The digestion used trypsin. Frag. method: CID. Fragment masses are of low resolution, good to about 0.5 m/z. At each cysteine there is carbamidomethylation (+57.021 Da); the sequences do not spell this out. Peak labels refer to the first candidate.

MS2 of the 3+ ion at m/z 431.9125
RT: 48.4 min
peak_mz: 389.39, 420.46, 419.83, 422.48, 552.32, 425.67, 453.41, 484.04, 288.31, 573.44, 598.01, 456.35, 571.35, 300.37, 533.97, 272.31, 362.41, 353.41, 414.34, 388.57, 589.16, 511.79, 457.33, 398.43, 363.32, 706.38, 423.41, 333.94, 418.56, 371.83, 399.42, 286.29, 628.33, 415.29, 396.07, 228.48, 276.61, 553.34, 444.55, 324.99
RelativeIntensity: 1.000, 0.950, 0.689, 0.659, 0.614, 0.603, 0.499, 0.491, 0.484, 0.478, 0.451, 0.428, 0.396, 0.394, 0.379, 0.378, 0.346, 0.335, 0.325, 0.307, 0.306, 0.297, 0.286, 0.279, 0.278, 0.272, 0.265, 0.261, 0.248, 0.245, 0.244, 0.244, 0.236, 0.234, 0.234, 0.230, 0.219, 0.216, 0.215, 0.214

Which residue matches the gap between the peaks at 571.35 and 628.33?
Taking the difference yields 56.98, in agreement with glycine (G), residue mass 57.02.

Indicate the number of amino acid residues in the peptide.
Its length is 11 residues.

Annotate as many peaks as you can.
y(2): 288.31
y(3): 389.39
y(4): 552.32
y(5)++: 333.94
y(6)++: 362.41
y(9)++: 533.97
y(10)++: 598.01
b(5): 571.35
b(5)++: 286.29
b(6): 628.33
b(7)++: 371.83
b(8)++: 453.41
y(4) isotope: 553.34

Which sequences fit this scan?
VKETLGNYTLR, 0.90